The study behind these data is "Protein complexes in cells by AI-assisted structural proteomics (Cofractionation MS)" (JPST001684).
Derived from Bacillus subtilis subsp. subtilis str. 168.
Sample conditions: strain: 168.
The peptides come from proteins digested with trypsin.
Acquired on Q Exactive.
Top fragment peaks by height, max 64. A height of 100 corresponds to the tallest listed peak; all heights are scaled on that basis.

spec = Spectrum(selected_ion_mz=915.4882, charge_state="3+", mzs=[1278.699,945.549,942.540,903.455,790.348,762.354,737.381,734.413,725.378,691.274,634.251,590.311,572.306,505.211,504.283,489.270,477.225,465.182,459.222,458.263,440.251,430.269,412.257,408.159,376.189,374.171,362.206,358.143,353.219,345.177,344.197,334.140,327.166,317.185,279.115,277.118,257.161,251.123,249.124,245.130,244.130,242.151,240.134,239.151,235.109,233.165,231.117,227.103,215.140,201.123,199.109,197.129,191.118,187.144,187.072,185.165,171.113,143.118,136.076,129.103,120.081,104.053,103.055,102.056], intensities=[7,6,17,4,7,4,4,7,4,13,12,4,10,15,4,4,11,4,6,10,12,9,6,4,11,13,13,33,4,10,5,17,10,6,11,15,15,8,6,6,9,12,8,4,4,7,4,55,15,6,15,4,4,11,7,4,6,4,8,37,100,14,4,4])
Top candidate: GLAGLSEEQVAASVIAYE[Methyl]PIWAIGTGK (unlikely, 10%); alternatively GLAGLSE[Methyl]EQVAASVIAYEPIWAIGTGK (unlikely, 10%); alternatively GLAGLSEE[Methyl]QVAASVIAYEPIWAIGTGK (unlikely, 10%)
The doubt is over which residue is modified.
Observed mass: 2743.443 Da
Fragment assignments, assuming the first: {"y4": 362.206, "y9": 942.540, "b2": 171.113, "b3": 242.151, "b5": 412.257, "y1-H2O": 129.103, "y4-H2O": 344.197, "y4-NH3": 345.177, "y5-NH3": 458.263, "a2": 143.118, "immonium E": 102.056, "immonium Y": 136.076}